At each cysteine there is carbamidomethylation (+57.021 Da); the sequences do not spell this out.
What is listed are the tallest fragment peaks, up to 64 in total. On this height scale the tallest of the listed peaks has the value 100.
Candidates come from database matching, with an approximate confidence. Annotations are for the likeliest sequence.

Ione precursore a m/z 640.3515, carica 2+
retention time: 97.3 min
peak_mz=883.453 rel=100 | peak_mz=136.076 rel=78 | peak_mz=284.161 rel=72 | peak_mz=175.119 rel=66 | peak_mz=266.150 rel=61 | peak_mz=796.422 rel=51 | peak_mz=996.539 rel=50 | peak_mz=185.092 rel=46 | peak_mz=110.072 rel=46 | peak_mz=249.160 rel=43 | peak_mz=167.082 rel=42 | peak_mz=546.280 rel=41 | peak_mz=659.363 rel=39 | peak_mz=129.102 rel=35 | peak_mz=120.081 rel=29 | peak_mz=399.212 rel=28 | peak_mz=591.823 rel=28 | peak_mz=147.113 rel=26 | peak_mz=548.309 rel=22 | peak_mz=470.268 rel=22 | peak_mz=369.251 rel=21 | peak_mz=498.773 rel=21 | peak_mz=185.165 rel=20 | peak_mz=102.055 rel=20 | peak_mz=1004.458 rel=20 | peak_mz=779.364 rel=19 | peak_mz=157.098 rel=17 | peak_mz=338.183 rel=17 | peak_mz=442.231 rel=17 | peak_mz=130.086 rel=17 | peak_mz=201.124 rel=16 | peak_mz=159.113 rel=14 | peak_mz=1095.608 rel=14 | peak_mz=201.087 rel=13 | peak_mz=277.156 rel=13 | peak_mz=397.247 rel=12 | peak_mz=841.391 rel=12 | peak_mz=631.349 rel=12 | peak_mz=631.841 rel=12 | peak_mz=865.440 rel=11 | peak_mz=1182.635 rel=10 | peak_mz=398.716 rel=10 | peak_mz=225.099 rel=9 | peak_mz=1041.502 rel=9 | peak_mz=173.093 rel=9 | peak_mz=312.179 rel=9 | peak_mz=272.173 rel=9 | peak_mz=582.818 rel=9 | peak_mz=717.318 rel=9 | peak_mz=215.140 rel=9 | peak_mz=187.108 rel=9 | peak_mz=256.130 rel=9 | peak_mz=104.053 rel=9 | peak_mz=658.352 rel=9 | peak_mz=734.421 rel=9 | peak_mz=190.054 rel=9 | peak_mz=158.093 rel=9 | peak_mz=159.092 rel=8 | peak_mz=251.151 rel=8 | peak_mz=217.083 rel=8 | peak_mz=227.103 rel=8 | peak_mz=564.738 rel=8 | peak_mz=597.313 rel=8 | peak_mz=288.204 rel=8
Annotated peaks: 883.453 y7, 284.161 b3, 175.119 y1, 266.150 b3-18, 796.422 y6, 996.539 y8, 185.092 b2, 110.072 imm(H), 167.082 b2-18, 546.280 y4, 659.363 y5, 120.081 imm(F), 399.212 y3, 591.823 y10^2, 548.309 y9^2, 369.251 a4, 498.773 y8^2, 157.098 a2, 338.183 internal-ISH, 442.231 y7^2, 201.124 internal-IS, 159.113 internal-SV-28, 1095.608 y9, 397.247 b4, 631.349 precursor-18^2, 631.841 precursor-17^2, 865.440 y7-18, 1182.635 y10, 398.716 y6^2, 225.099 internal-SH, 312.179 y2, 582.818 y10-18^2, 187.108 internal-SV, 734.421 b7, 158.093 y1-17, 251.151 internal-HL
Match: PSVISHLFSHR, 0.99
Mods: none | Molecular formula: C58H90N18O15 | Calculated mass: 1278.6833 Da | Share of listed intensity explained: 68% | Bond coverage: 10 of 10 | Order taken from the database: none

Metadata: Organism(s): Homo sapiens. Conditions of this sample: method: Q Exactive, LC-MS/MS. MS/MS fragmentation: HCD.